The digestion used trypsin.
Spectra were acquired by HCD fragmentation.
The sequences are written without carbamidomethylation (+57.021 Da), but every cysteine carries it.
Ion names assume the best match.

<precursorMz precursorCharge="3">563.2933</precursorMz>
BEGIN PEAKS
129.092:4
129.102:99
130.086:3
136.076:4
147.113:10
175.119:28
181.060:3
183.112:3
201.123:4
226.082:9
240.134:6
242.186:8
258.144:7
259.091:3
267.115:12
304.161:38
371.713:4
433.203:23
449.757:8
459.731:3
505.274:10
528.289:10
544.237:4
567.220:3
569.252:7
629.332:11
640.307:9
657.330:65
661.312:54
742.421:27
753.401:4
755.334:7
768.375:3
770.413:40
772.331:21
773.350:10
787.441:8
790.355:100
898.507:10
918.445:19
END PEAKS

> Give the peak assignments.
y1 175.119
y2 304.161
y3 433.203
y5 661.312
y6 790.355
y7 918.445
y7 2+ 459.731
b4 528.289
b5 657.330
b6 770.413
b7 898.507
b7 2+ 449.757
y4-H2O 544.237
b5-NH3 640.307
b8-H2O 2+ 505.274
a5 629.332
a6 742.421
int. KE-H2O 240.134
int. LK 242.186
int. KE 258.144
int. EE 259.091

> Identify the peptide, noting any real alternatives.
{"KRNEELKEVEEER": "near certain, 99%"}

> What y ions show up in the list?
y1, y2, y3, y5, y6 and y7.

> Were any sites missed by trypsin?
3, namely after K1, R2 and K7.